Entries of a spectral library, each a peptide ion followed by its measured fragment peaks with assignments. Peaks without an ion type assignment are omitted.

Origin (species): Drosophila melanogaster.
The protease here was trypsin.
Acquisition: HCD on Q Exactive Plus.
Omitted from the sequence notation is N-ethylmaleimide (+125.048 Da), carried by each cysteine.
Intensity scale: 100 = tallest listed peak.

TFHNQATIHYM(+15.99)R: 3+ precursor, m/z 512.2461
110.072	95 (imm. H);
112.087	6 (imm. R-NH3);
120.081	24 (imm. F);
175.119	18 (y1+);
221.129	78 (a2+);
243.109	9 (internal-NQ);
249.124	11 (b2+);
252.109	12 (internal-HN);
258.157	7 (y2-CH4SO+);
279.643	21 (y4-CH4SO++);
285.135	9 (internal-FH);
311.642	32 (y4++);
386.183	22 (b3+);
421.220	19 (y3-CH4SO+);
429.540	100 (y10+++);
457.229	6 (b8++);
478.565	19 (y11+++);
485.215	19 (y3+);
490.912	31 (parent-CH4SO+++);
506.241	9 (parent-H2O+++);
506.573	10 (parent-NH3+++);
509.743	8 (y8-NH3++);
543.280	23 (y9-CH4SO++);
558.278	28 (y4-CH4SO+);
566.768	7 (y9-NH3++);
575.277	25 (y9++);
611.808	38 (y10-CH4SO++);
622.279	24 (y4+);
628.286	10 (b5+);
643.806	43 (y10++);
671.363	8 (y5-CH4SO+);
699.321	12 (b6+);
735.361	9 (y5+);
772.410	9 (y6-CH4SO+);
782.363	11 (b7-H2O+);
907.442	8 (y7+)
Probability correct: 0.99

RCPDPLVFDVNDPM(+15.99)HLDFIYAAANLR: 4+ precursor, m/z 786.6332
235.108	19 (internal-YA);
263.103	12 (internal-FD);
347.653	11 (b5++);
362.171	8 (internal-VFD);
402.246	11 (y3+);
453.729	15 (b7++);
473.283	33 (y4+);
544.321	72 (y5+);
597.245	61 (b4+);
610.265	8 (internal-PM(+15.99)HLD);
615.358	76 (y6+);
694.298	30 (b5+);
757.335	7 (internal-PM(+15.99)HLDF);
778.421	100 (y7+);
792.421	9 (y14-CH4SO++);
807.382	80 (b6+);
817.405	14 (y21+++);
824.420	29 (y14++);
878.456	11 (a7+);
888.443	15 (b7-H2O+);
891.510	11 (y8+);
906.450	53 (b7+);
938.954	17 (y16++);
988.488	11 (y17++);
1014.004	9 (y18-CH4SO++);
1038.576	10 (y9+);
1046.005	18 (y18++);
1053.474	40 (b17++);
1087.538	12 (y19-CH4SO++);
1119.536	24 (y19++);
1127.009	53 (b18++);
1153.601	15 (y10+);
1168.546	25 (b9+);
1183.554	30 (b19++);
1266.692	8 (y11+);
1403.744	7 (y12+);
1496.684	14 (b12+)
Probability correct: 0.99

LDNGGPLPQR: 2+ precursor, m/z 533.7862
84.045	9 (imm. Q-NH3);
86.097	100 (imm. L/I);
87.056	12 (imm. N);
88.040	4 (imm. D);
101.071	5 (imm. Q);
112.087	3 (imm. R-NH3);
172.072	8 (internal-NG);
175.119	21 (y1+);
201.123	18 (a2+);
229.094	4 (internal-NGG);
229.118	20 (b2+);
230.077	4 (internal-DN);
287.099	4 (internal-DNG);
305.688	6 (y5++);
344.120	3 (internal-DNGG);
400.231	63 (y3+);
525.274	3 (parent-NH3++);
537.234	3 (b6-NH3+);
610.367	37 (y5+);
650.316	4 (b7-NH3+);
667.389	17 (y6+);
724.409	21 (y7+);
838.452	26 (y8+);
936.454	7 (y9-NH3+);
953.480	16 (y9+)
Probability correct: 0.99

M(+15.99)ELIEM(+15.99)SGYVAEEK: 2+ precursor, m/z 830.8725
129.102	14 (y1-H2O+);
130.087	4 (y1-NH3+);
136.076	5 (imm. Y);
147.113	13 (y1+);
213.087	8 (b2-CH4SO+);
249.090	13 (a2+);
258.145	10 (y2-H2O+);
259.075	10 (b2-H2O+);
276.155	11 (y2+);
277.085	58 (b2+);
326.171	13 (b3-CH4SO+);
362.175	6 (a3+);
372.159	6 (b3-H2O+);
387.188	6 (y3-H2O+);
390.169	100 (b3+);
405.198	9 (y3+);
475.259	7 (a4+);
476.235	31 (y4+);
503.254	14 (b4+);
575.304	11 (y5+);
632.297	5 (b5+);
738.367	5 (y6+);
795.387	12 (y7+);
882.420	25 (y8+);
965.463	11 (y9-CH4SO+);
1029.456	17 (y9+);
1094.500	23 (y10-CH4SO+);
1140.489	10 (y10-H2O+);
1158.498	53 (y10+);
1207.583	14 (y11-CH4SO+);
1271.582	32 (y11+);
1320.670	4 (y12-CH4SO+);
1384.671	11 (y12+)
Probability correct: 0.99

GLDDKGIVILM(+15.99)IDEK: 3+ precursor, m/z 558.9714
129.103	89 (y1-H2O+);
130.086	31 (y1-NH3+);
143.118	72 (a2+);
147.113	52 (y1+);
171.113	29 (b2+);
201.124	32 (internal-LD-CO);
229.119	25 (internal-LD);
258.145	44 (a3+);
261.126	20 (internal-LM(+15.99));
276.155	45 (y2+);
382.697	16 (y6++);
391.182	21 (y3+);
504.268	35 (y4+);
529.262	18 (b5+);
587.304	31 (y5-CH4SO+);
651.301	69 (y5+);
671.373	15 (a7+);
699.369	62 (b7+);
700.386	50 (b13++);
752.901	17 (y13++);
764.387	100 (y6+);
798.436	98 (b8+);
813.473	17 (y7-CH4SO+);
877.472	43 (y7+);
911.517	39 (b9+);
976.542	14 (y8+)
Probability correct: 0.99